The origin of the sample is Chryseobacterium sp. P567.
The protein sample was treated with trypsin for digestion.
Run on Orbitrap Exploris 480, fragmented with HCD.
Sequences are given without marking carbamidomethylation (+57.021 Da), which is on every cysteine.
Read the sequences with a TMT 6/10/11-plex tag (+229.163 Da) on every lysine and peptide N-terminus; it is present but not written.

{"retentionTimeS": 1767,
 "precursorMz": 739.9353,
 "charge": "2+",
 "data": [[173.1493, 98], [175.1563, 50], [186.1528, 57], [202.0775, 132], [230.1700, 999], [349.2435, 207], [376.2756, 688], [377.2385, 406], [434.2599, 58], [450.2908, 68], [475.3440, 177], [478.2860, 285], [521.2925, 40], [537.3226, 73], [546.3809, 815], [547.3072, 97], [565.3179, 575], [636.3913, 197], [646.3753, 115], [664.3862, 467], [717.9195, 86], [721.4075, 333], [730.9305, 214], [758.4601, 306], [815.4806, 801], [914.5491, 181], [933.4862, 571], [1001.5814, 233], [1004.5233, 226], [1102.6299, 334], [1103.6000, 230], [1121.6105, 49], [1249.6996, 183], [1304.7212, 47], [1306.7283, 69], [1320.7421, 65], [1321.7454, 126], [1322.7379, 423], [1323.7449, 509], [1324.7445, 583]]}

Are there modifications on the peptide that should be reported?
No modifications to list.

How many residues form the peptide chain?
Number of residues: 10.

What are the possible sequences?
{"FTSVGPDAVK": "99%"}

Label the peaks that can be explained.
m/z 376.28: y1
m/z 475.34: y2
m/z 546.38: y3
m/z 758.46: y5
m/z 815.48: y6
m/z 914.55: y7
m/z 1001.58: y8
m/z 1102.63: y9
m/z 377.24: b1
m/z 478.29: b2
m/z 565.32: b3
m/z 664.39: b4
m/z 721.41: b5
m/z 933.49: b7
m/z 1004.52: b8
m/z 1103.60: b9
m/z 547.31: b3-H2O
m/z 646.38: b4-H2O
m/z 349.24: a1
m/z 450.29: a2
m/z 537.32: a3
m/z 636.39: a4
m/z 730.93: parent-H2O^2
m/z 230.17: whole tag

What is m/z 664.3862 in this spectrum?
The ion observed at m/z 664.3862 is b4. It represents the first 4 residues (FTSV), charge 1+.

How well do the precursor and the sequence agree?
The error is +1.0 ppm relative to the theoretical m/z of 739.9346.